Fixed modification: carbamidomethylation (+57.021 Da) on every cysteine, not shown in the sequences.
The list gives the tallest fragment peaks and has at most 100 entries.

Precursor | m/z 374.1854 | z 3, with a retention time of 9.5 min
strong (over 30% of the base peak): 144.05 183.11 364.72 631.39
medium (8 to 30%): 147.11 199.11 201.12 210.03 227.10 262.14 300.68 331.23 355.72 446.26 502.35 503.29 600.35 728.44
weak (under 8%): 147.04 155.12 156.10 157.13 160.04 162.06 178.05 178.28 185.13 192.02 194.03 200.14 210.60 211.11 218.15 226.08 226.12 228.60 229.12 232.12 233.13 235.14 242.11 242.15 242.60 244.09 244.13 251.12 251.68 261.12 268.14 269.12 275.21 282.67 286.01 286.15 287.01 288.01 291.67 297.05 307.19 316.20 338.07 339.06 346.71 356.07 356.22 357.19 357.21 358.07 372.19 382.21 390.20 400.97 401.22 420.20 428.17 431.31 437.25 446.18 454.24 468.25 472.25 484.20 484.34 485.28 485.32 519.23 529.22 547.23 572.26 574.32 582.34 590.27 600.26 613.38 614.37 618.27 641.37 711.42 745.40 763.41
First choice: ERCTALQDK
Posterior probability: 0.90
Formula: C44H77N15O17S
Monoisotopic mass: 1119.5343 Da
Mass error: +0.1 ppm
Share of listed intensity explained: 12%
Backbone bonds with an ion: 7 of 8
Measured neutral mass: 1119.534 Da
Peak labels: y1 147.11, y2-18 244.13, y2 262.14, b2-18 268.14, b2-17 269.12, b2 286.15, y3-18 372.19, y3 390.20, b3-18 428.17, b3 446.18, y4 503.29, a4 519.23, b4-18 529.22, b4 547.23, y5 574.32, a5 590.27, b5-18 600.26, b5 618.27

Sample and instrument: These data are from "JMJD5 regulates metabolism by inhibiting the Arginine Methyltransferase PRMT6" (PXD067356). Organisms in this study: Homo sapiens and Mus musculus. The sample: genotype: JMJD5 wild type. The proteins underwent trypsin digestion. MS instrument: Orbitrap Fusion Lumos | fragmentation: HCD.